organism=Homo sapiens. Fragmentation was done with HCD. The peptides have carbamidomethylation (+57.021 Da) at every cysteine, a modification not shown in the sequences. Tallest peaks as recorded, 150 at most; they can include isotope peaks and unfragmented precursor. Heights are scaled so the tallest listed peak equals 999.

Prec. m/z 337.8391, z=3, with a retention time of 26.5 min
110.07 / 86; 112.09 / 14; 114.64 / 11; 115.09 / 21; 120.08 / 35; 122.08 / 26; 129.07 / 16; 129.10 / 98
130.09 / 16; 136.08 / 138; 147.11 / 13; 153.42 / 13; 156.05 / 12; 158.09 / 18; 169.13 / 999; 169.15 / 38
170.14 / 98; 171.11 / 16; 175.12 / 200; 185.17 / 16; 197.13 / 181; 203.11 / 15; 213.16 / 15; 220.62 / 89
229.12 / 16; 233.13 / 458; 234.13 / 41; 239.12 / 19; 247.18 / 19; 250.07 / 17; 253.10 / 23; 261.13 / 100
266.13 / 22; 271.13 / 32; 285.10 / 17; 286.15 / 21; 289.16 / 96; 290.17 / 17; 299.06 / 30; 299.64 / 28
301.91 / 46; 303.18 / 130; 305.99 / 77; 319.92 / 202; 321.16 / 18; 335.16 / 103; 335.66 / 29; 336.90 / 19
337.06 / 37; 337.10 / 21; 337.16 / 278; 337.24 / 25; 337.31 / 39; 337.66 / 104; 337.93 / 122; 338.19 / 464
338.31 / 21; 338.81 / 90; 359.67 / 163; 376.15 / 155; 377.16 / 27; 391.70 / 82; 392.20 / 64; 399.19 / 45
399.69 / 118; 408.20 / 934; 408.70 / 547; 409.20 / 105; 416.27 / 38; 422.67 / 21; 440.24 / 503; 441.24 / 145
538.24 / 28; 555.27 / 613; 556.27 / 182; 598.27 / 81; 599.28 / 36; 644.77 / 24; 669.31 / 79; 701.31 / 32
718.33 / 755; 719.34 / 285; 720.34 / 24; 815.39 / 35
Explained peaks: 175.12 -> y1, 303.18 -> y2, 440.24 -> y3, 220.62 -> y3^2, 555.27 -> y4, 718.33 -> y5, 359.67 -> y5^2, 815.39 -> y6, 408.20 -> y6^2, 197.13 -> b2, 158.09 -> y1-NH3, 286.15 -> y2-NH3, 538.24 -> y4-NH3, 399.19 -> y6-H2O^2, 399.69 -> y6-NH3^2, 169.13 -> a2, 233.13 -> int PY-CO, 261.13 -> int PY, 266.13 -> int HQ, 376.15 -> int PYD, 110.07 -> imm(H), 112.09 -> imm(R-NH3), 136.08 -> imm(Y), 170.14 -> a2 13C, 234.13 -> int PY-CO 13C, 377.16 -> int PYD 13C, 408.70 -> y6^2 13C, 409.20 -> y6^2 13C2, 441.24 -> y3 13C, 556.27 -> y4 13C, 719.34 -> y5 13C, 720.34 -> y5 13C2
What it could be:
* PVPYDHQR [99%]
Modifications: none | Elemental formula: C45H66N14O13 | Bonds covered: 6 of 7